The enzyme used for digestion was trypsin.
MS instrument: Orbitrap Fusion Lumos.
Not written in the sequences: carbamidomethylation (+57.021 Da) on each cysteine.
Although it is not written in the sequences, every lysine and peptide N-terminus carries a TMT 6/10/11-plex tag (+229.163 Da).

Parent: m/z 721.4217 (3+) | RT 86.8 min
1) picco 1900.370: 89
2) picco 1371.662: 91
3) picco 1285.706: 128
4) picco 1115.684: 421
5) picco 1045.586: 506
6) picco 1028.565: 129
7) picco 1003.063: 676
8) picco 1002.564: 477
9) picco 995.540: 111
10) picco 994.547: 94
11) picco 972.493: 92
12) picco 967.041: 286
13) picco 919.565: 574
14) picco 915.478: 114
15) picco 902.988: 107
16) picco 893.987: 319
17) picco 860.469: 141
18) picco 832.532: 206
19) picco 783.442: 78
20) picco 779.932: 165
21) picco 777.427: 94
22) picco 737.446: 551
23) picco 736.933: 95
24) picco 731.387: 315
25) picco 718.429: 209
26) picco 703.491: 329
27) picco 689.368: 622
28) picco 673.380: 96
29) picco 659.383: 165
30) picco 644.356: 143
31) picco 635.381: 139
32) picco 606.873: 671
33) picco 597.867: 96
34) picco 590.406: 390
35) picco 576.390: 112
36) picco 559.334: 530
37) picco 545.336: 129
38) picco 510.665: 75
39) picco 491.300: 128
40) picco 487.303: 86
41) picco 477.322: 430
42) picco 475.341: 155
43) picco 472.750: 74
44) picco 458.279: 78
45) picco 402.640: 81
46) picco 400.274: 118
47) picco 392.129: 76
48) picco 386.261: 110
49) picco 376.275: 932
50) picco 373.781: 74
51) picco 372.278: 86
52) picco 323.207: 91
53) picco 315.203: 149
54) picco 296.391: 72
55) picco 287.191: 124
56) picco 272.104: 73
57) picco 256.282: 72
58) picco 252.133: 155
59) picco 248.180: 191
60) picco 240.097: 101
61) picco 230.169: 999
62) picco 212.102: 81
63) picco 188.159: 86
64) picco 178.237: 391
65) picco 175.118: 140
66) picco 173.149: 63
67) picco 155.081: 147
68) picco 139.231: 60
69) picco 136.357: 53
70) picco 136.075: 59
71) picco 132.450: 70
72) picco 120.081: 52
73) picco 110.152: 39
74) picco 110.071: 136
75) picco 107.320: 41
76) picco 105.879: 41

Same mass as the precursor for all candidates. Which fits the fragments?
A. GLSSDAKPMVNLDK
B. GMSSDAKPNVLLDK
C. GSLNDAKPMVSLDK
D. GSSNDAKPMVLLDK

A. Count of matched b and y ions: 13 for A, 5 for B, 6 for C and 5 for D.

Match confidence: 99%
Matched peaks: y1 376.275 | y2 491.300 | y4 718.429 | y7 1045.586 | y9^2 737.446 | b1 287.191 | b2 400.274 | b3 487.303 | b5 689.368 | b7^2 559.334 | b9^2 673.380 | b11^2 779.932 | b13^2 893.987 | y7-17 1028.565 | a2 372.278 | whole tag 230.169